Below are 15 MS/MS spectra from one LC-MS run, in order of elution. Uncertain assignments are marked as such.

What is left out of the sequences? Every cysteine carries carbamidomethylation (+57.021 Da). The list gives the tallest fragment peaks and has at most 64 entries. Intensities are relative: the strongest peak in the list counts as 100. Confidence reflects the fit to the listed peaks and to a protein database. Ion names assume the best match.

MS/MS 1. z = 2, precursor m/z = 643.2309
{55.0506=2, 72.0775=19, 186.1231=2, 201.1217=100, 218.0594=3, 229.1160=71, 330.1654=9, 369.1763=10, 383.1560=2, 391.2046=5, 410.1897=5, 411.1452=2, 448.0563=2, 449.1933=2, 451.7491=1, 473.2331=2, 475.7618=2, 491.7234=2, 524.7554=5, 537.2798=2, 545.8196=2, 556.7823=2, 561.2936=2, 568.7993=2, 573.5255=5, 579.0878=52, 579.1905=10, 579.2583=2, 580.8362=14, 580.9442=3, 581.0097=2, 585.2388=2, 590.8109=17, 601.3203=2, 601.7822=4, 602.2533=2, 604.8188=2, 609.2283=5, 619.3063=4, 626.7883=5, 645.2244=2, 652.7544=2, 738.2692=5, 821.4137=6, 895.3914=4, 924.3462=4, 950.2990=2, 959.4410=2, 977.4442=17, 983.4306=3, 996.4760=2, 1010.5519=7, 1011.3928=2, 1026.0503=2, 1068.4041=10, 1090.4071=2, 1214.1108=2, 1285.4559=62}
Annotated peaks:
| m/z | ion |
|---|---|
| 449.1933 | y4+ |
| 609.2283 | y5+ +C |
| 738.2692 | y6+ +E |
| 924.3462 | y7+ +W |
| 1011.3928 | y8+ +S |
| 1068.4041 | y9+ +G |
| 218.0594 | b2+ +GC |
| 1285.4559 | prec+ |
Candidate sequences:
- GCGSWECGCGR [fair]

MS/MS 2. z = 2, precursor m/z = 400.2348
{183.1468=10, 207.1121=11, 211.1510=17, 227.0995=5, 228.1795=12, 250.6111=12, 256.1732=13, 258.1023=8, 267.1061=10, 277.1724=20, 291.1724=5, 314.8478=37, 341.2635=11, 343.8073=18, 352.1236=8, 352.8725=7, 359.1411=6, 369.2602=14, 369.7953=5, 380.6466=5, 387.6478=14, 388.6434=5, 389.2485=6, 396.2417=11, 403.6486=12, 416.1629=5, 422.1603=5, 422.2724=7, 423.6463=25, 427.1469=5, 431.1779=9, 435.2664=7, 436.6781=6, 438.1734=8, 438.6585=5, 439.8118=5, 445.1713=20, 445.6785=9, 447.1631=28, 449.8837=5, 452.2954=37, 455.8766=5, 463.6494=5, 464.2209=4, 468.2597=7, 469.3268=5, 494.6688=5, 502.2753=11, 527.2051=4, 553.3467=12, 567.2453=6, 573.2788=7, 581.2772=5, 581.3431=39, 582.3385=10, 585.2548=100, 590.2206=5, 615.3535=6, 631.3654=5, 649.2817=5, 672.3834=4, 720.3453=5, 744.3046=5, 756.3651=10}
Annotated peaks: none made
Candidate sequences: none found

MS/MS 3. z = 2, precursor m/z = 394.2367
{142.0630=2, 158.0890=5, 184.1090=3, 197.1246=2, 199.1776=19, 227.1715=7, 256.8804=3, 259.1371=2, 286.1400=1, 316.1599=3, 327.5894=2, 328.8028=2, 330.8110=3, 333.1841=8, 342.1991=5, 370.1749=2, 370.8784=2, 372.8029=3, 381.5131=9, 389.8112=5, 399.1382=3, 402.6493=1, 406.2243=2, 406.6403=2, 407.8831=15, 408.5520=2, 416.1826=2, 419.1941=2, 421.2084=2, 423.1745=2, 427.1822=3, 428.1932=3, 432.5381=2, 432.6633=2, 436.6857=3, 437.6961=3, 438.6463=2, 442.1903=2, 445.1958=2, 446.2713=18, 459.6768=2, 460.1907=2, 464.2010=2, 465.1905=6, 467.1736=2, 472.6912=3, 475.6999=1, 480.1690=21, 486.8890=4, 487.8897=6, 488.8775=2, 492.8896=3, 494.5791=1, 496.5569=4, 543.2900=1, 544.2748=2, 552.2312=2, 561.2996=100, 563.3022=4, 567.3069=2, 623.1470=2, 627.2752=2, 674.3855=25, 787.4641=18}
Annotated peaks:
| m/z | ion |
|---|---|
| 333.1841 | y3+ +GTR |
| 446.2713 | y4+ +I |
| 561.2996 | y5+ +D |
| 674.3855 | y6+ +L |
| 227.1715 | b2+ +LL |
| 342.1991 | b3+ +D |
| 158.0890 | y1-NH3+ |
| 259.1371 | y2-NH3+ |
| 316.1599 | y3-NH3+ |
| 543.2900 | y5-H2O+ |
| 544.2748 | y5-NH3+ |
| 199.1776 | a2+ |
| 787.4641 | prec+ |
| 286.1400 | DIG internal |
Candidate sequences:
- LLDIGTR [fair]

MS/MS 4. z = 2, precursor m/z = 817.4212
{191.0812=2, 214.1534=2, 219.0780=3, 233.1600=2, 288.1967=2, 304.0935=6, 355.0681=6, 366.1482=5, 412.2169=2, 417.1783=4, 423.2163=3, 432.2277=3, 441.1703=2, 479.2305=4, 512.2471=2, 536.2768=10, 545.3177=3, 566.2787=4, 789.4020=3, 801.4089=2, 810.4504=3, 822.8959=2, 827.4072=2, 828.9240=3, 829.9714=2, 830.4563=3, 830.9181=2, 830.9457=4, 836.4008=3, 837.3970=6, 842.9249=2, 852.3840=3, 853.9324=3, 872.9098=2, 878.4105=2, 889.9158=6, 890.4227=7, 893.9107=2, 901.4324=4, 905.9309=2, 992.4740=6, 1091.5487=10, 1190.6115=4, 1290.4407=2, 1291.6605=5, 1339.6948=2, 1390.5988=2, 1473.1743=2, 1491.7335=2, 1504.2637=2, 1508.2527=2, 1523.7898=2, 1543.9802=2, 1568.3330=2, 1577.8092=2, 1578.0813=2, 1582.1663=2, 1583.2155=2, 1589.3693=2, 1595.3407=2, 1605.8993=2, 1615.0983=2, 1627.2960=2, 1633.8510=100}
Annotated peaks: none made
Candidate sequences: no confident match

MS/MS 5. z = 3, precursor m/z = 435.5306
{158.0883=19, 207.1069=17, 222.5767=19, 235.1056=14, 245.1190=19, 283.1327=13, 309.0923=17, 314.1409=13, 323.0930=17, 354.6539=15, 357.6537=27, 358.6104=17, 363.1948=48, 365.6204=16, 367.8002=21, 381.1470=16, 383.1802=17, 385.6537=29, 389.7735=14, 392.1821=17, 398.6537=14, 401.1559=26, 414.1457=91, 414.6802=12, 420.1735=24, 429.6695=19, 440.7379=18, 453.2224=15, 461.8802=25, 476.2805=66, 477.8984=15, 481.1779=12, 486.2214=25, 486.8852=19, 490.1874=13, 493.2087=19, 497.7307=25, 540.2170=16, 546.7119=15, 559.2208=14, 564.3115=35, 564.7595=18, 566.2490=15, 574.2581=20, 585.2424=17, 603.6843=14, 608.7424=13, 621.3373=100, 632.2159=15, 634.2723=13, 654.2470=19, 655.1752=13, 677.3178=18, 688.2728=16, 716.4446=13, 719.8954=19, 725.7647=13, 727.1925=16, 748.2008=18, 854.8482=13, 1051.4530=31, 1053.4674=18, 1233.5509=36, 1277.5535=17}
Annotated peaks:
| m/z | ion |
|---|---|
| 566.2490 | y4+ |
| 574.2581 | b5-H2O+ |
Candidate sequences:
- GYELEFFEDR [tentative]

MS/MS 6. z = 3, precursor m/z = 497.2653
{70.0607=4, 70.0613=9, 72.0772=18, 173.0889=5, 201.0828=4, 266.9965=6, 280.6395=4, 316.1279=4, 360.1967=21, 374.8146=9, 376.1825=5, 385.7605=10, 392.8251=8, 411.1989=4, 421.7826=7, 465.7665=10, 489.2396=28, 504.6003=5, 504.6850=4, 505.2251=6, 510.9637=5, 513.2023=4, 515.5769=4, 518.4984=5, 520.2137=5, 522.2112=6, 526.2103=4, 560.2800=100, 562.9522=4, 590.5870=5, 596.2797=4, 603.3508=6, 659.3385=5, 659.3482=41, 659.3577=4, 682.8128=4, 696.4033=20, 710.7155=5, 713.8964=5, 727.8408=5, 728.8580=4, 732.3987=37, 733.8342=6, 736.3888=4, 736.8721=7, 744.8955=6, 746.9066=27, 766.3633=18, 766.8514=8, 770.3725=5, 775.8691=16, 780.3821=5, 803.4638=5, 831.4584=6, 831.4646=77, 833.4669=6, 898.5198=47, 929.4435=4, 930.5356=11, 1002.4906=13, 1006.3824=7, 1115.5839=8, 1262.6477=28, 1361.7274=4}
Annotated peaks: none made
Candidate sequences: no reliable match

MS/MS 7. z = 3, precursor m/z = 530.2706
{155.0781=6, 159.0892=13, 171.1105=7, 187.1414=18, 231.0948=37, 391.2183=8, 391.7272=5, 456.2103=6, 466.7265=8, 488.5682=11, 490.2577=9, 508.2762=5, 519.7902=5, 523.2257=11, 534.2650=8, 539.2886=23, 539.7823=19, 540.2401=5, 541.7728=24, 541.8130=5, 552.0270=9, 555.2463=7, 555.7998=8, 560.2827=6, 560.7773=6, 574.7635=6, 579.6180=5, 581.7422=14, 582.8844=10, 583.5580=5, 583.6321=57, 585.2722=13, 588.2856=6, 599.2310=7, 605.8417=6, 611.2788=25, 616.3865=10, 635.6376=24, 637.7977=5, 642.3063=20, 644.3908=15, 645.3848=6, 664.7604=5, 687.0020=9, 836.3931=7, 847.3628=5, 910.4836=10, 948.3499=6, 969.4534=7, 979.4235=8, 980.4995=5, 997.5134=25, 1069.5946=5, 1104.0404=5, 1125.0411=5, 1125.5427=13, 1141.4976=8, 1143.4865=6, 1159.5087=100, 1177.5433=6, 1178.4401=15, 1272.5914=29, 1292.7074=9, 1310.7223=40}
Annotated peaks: none made
Candidate sequences: unassigned

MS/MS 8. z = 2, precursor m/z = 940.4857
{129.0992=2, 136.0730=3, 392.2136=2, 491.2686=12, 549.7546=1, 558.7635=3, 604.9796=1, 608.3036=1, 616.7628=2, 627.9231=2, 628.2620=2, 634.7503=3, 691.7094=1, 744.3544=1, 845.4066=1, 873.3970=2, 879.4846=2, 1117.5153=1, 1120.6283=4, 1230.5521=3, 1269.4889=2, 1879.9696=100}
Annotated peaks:
| m/z | ion |
|---|---|
| 879.4846 | y7+ |
| 744.3544 | b6+ |
| 873.3970 | b7+ +E |
| 558.7635 | b9++ +KD |
| 608.3036 | b10++ +V |
| 549.7546 | b9-H2O++ |
| 845.4066 | a7+ |
| 1879.9696 | prec+ |
Candidate sequences:
- SELREEEKDVLEYIK [good]

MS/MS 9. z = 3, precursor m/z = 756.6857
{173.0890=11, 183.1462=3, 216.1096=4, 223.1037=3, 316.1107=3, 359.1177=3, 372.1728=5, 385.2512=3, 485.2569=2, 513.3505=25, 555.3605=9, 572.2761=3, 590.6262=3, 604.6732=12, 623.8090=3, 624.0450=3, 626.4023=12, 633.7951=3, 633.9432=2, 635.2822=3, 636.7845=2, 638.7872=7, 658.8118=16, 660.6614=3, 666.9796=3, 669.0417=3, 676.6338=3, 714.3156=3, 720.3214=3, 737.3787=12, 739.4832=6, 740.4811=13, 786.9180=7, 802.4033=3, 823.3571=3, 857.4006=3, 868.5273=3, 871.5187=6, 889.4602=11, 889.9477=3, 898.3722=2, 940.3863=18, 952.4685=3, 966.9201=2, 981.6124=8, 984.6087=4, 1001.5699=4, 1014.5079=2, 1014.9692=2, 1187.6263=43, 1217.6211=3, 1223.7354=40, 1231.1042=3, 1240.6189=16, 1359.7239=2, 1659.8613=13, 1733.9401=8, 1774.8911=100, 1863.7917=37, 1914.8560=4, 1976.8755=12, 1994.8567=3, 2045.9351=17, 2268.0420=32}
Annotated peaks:
| m/z | ion |
|---|---|
| 223.1037 | y2+ +FG |
| 823.3571 | b15++ |
| 966.9201 | b18++ +LSS |
| 2045.9351 | b19+ +L |
| 1914.8560 | b18-H2O+ |
| 1014.9692 | b19-NH3++ |
| 2268.0420 | prec+ |
Candidate sequences:
- KEEKPEANEEDAM(+15.99)AGLSSLFG [tentative]

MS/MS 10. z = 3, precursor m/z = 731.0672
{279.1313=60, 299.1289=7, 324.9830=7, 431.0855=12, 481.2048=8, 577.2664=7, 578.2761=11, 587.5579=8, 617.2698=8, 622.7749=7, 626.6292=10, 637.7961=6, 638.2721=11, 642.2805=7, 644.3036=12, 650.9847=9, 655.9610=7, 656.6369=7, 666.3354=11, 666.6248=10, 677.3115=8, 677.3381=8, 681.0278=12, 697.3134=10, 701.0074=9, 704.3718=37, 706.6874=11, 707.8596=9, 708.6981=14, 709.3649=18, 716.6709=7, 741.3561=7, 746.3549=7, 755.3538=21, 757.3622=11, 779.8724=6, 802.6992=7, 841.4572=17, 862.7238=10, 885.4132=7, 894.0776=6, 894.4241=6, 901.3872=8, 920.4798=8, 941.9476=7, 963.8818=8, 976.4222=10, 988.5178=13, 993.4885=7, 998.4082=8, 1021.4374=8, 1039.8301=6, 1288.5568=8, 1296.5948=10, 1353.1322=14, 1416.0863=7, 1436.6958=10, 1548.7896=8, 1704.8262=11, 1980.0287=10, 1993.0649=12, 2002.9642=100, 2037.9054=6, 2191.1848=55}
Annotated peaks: none made
Candidate sequences: no peptide assigned

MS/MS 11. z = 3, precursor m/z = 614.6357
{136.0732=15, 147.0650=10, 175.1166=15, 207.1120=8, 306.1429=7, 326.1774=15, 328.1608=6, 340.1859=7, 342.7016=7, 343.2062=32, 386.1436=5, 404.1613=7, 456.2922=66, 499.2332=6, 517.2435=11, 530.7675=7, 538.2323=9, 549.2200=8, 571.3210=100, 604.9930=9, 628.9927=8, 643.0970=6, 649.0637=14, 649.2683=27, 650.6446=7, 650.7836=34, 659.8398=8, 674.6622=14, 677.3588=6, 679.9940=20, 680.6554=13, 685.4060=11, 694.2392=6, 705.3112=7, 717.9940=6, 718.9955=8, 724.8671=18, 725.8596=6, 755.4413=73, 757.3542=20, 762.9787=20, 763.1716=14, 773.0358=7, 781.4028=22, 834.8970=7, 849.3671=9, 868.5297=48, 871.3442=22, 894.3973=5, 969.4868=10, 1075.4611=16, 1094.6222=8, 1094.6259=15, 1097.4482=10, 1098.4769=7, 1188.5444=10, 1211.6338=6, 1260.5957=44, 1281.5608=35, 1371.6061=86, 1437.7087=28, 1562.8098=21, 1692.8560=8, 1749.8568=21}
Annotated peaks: none made
Candidate sequences: no confident match

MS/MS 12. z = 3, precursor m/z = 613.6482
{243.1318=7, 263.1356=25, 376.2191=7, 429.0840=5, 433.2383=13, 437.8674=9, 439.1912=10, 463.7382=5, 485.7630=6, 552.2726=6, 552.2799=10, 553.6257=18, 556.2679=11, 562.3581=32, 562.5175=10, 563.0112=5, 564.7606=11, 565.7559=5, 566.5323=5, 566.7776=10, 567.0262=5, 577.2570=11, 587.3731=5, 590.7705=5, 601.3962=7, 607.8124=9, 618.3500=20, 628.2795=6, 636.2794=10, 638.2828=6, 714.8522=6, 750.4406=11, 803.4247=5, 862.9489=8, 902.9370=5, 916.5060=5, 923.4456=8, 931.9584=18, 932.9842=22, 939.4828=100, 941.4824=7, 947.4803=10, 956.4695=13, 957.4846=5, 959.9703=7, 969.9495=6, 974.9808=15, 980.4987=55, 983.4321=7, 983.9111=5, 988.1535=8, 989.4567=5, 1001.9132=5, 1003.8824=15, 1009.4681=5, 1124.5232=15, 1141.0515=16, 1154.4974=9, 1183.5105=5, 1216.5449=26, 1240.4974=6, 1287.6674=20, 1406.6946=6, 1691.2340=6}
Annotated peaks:
| m/z | ion |
|---|---|
| 376.2191 | y3+ +TQK |
| 433.2383 | y4+ +G |
| 803.4247 | y7+ +EQI |
| 916.5060 | y8+ +I |
| 1287.6674 | y11+ +ENQ |
| 439.1912 | b4+ |
| 552.2799 | b5+ +I |
| 1406.6946 | b12+ |
Candidate sequences:
- (-17.03)-QAQQIENQIEQIGTQK [good]

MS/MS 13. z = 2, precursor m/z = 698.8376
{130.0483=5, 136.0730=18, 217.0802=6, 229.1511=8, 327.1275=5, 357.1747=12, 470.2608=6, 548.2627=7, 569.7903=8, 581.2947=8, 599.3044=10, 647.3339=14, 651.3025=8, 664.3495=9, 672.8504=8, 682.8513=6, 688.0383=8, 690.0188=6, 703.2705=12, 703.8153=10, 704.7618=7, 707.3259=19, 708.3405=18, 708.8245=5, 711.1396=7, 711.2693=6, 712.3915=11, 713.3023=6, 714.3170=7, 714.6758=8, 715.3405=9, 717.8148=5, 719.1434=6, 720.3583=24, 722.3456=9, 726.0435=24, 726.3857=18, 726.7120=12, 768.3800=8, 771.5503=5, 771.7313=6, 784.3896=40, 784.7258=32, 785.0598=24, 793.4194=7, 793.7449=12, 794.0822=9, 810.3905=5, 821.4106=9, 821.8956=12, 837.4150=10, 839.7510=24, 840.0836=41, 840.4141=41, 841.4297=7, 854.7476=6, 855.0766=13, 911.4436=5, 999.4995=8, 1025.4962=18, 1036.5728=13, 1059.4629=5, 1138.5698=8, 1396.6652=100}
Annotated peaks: none made
Candidate sequences: unidentified

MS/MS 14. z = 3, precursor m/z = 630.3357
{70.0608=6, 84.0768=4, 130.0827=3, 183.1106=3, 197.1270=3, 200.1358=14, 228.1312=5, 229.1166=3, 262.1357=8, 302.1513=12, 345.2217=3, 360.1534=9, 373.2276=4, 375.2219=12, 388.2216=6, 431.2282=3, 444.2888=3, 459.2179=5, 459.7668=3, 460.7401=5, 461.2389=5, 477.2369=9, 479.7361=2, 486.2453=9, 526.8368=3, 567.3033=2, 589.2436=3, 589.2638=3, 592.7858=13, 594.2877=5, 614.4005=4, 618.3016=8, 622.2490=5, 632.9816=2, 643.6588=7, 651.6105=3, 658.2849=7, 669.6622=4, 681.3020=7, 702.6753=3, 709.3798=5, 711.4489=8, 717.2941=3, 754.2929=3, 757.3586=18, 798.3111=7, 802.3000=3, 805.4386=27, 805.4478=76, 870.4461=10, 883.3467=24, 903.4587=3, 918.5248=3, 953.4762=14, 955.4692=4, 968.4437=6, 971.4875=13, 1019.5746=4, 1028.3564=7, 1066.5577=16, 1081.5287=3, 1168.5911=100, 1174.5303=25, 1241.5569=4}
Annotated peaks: none made
Candidate sequences: none found

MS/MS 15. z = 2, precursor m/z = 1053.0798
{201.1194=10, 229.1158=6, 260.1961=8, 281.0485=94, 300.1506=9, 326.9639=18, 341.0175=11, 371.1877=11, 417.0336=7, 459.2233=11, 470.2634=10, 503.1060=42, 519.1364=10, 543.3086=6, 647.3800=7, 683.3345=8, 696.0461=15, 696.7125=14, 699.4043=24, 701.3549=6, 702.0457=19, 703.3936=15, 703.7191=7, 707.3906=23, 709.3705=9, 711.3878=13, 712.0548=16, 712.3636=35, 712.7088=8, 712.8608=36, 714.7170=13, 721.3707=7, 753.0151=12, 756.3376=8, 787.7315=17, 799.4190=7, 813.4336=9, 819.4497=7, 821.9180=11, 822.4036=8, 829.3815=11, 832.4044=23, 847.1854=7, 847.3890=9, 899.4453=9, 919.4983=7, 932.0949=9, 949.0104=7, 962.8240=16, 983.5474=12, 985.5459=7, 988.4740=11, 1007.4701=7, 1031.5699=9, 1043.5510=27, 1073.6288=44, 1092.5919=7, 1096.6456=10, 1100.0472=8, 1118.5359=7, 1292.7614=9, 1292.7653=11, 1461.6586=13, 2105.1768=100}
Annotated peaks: none made
Candidate sequences: none found

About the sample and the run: The biological material was derived from Cuniculiplasma divulgatum. Sample conditions: strain: S5 (JCM 30642T); material: cells; medium: modified DSMZ medium 88. Peptides were generated by digestion with trypsin.